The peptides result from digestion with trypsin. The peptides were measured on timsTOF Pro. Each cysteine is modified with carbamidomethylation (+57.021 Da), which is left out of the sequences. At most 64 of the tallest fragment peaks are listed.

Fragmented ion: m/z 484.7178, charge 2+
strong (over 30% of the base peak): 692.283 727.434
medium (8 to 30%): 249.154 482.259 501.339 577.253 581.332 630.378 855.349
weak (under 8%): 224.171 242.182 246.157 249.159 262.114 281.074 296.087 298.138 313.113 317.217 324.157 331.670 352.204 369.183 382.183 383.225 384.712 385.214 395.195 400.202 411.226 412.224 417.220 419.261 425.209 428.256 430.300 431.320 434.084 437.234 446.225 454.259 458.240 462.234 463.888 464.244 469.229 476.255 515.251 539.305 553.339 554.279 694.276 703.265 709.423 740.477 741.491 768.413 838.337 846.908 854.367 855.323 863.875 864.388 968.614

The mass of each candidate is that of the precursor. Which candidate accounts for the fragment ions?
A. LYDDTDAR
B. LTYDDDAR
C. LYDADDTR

Choose A, LYDDTDAR. Per candidate, the matched b and y ions number 5 for A, 2 for B and 3 for C.

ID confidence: 0.99
Assigned peaks:
246.157	y2+
462.234	y4+
577.253	y5+
692.283	y6+
855.349	y7+
838.337	y7-NH3+
249.159	a2+